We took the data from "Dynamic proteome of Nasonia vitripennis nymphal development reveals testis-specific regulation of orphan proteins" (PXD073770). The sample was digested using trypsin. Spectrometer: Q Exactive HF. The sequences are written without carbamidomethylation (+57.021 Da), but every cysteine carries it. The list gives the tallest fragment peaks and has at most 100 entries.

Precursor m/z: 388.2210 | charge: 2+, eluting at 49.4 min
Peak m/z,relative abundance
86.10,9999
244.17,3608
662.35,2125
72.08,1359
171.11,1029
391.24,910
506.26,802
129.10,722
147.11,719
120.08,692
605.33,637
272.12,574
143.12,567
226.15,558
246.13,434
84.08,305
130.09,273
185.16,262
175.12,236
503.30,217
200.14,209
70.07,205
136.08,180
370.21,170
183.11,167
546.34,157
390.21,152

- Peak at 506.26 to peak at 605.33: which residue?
  It works out to 99.07, which fits valine (V) (residue mass 99.07).

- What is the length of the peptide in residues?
  Residue count: 7.

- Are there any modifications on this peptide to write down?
  No, nothing to report.

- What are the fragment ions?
  147.11 y1+, 244.17 y2+, 391.24 y3+, 506.26 y4+, 605.33 y5+, 662.35 y6+, 171.11 b2+, 129.10 y1-H2O+, 130.09 y1-NH3+, 226.15 y2-H2O+, 143.12 a2+, 272.12 int. GVD, 70.07 imm P, 72.08 imm V, 84.08 imm K-NH3, 86.10 imm L/I, 120.08 imm F

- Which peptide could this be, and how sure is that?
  {"LGVDFPK": 0.99}

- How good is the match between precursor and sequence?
  m/z (calc) = 388.2211; error = -0.2 ppm.

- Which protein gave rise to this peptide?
  UDP-N-acetylglucosamine diphosphorylase (100118725, A0A7M7G7M0), residues 115 to 121.

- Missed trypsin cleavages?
  No.